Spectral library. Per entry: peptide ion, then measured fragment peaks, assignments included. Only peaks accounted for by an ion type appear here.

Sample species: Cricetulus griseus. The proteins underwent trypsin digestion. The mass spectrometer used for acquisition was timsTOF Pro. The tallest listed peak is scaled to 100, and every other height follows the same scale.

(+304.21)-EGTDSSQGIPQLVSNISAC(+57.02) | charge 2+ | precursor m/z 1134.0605
1931.006 73 b16
1913.004 3 b16-H2O
1616.852 15 b13
1517.769 10 b12
1404.703 2 b11
1179.583 100 b9
1088.544 44 y10
1070.538 2 y10-H2O
1066.499 2 b8
1009.484 9 b7
974.475 2 y9-NH3
881.416 3 b6
863.423 2 y8
750.343 4 y7
707.352 3 b4
651.276 7 y6
639.345 4 internal-PQLVSN
564.244 2 y5
450.203 5 y4
438.270 7 internal-PQLV
339.205 4 internal-IPQ
337.117 3 y3
250.084 3 y2
202.083 2 internal-SN
179.050 15 y1
Estimated probability: 99%

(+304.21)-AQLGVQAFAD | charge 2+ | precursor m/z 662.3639
972.581 18 b7
901.540 15 b6
773.482 63 b5
674.413 100 b4
657.380 3 b4-NH3
617.395 26 b3
589.402 4 a3
504.311 35 b2
476.314 3 a2
376.253 6 b1
120.082 99 immonium F
Estimated probability: 98%

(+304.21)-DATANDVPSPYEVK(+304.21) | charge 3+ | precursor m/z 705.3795
1175.591 5 b9
1123.623 4 y7
1026.584 8 y6
991.506 19 b7
963.505 5 a7
939.546 30 y5
892.432 100 b6
875.416 4 b6-NH3
842.492 28 y4
777.411 11 b5
679.430 40 y3
663.356 24 b4
645.350 6 b4-H2O
592.322 30 b3
574.314 16 b3-H2O
550.386 36 y2
491.278 28 b2
477.201 6 internal-SPYE
451.319 27 y1
420.236 12 b1
390.167 7 internal-PYE
136.076 39 immonium Y
Estimated probability: 99%